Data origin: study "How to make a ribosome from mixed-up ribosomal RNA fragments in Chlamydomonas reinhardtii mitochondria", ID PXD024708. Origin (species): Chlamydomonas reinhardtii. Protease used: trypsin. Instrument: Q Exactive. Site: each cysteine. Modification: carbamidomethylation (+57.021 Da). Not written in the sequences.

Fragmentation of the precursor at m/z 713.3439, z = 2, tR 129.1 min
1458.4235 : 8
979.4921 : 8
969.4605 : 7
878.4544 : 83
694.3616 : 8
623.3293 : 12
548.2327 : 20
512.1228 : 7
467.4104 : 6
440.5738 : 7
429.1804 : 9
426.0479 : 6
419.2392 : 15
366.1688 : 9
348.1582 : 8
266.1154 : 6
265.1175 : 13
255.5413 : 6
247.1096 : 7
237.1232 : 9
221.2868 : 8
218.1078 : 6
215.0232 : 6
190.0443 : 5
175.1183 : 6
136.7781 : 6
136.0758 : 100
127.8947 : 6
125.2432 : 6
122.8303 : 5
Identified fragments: y1 +R (175.1183), y3 +PF (419.2392), y5 +GF (623.3293), y6 +A (694.3616), y8 +PS (878.4544), y9 +T (979.4921), b5 (548.2327), b3-H2O (266.1154), b4-H2O (429.1804), internal TY-CO (237.1232), internal TY (265.1175), immonium Y (136.0758)
Match: [Gln->pyro-Glu]-QATYTPSAGFPFR (high)
Chemical formula: C67H92N16O19 | Precursor error: +0.5 ppm | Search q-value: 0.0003 | Protein's organism: Chlamydomonas reinhardtii | Order not fixed by the main ion series: Q1-Y4, P6-S7, G9-F10, P11-F12